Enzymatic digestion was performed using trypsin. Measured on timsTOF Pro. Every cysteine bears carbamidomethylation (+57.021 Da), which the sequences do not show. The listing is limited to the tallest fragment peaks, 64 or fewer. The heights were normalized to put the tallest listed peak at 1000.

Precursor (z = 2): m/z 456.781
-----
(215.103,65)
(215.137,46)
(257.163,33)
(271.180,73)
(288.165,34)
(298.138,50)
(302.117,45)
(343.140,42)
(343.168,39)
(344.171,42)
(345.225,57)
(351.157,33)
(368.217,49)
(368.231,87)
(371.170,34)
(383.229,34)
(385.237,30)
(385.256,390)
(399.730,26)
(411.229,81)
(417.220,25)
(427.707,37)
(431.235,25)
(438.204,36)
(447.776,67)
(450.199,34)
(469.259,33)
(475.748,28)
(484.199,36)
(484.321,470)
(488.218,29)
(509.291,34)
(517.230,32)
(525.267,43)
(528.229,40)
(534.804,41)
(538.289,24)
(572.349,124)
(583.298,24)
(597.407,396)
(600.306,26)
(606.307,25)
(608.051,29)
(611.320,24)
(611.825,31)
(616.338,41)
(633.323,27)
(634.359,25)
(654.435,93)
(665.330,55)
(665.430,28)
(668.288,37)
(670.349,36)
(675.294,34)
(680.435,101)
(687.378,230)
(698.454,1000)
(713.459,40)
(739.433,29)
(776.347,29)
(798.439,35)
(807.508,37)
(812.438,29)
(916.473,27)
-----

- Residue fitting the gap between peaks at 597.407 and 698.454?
  The peaks are 101.047 apart, matching threonine (T) with residue mass 101.048.

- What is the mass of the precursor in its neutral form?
  It comes to 911.547 Da, via (m/z − 1.00728) × 2.

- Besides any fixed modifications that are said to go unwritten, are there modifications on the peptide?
  None to report.

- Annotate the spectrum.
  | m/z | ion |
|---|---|
| 385.256 | y(3) |
| 484.321 | y(4) |
| 597.407 | y(5) |
| 698.454 | y(6) |
| 215.103 | b(2) |
| 271.180 | y(2)-NH3 |
| 368.231 | y(3)-NH3 |
| 680.435 | y(6)-H2O |
| 298.138 | b(3)-H2O |
| 411.229 | b(4)-H2O |
| 447.776 | parent-H2O++ |
| 215.137 | TL internal |

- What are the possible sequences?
  * DVTLVPIR: very strong

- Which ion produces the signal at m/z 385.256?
  Ion y(3) is the peak at m/z 385.256: the last 3 residues (PIR), charge 1+.